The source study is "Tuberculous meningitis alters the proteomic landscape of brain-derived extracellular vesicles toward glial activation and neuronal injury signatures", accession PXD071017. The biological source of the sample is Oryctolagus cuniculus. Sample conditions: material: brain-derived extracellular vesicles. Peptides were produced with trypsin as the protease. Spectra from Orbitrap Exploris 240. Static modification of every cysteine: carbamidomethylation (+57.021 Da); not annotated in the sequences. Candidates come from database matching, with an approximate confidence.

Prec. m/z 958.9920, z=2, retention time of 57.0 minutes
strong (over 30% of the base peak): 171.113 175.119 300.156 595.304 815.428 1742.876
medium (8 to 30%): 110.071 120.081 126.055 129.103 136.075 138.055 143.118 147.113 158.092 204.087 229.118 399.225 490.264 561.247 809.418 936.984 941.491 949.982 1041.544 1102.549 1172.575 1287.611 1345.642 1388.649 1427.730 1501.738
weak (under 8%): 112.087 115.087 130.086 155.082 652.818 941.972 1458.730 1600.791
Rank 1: GLEVLTDMSRPVELSDR, probability 0.99
Theoretical neutral mass: 1915.9673 Da; Precursor error: +1.1 ppm; Share of listed intensity explained: 76%; Bonds covered: 8 of 16; Source protein: T-complex protein 1 subunit delta (CCT4, A0A5F9C3D7); Protein's organism: Oryctolagus cuniculus; Observed mass: 1915.969 Da
Interpreted peaks: y1 175.12; y10^2 595.30; b3 300.16; b16 1742.88; y7 815.43; b2 171.11; y4 490.26; y12-NH3 1388.65; p-H2O^2 949.98; a2 143.12; y14^2 809.42; b4 399.23; y13-NH3 1501.74; b10 1102.55; y11-NH3 1287.61; b13 1427.73; y9-NH3 1041.54; y10-NH3 1172.58; internal-EV 229.12; y1-NH3 158.09; y11^2 652.82; immonium R-NH3 112.09; y14-NH3 1600.79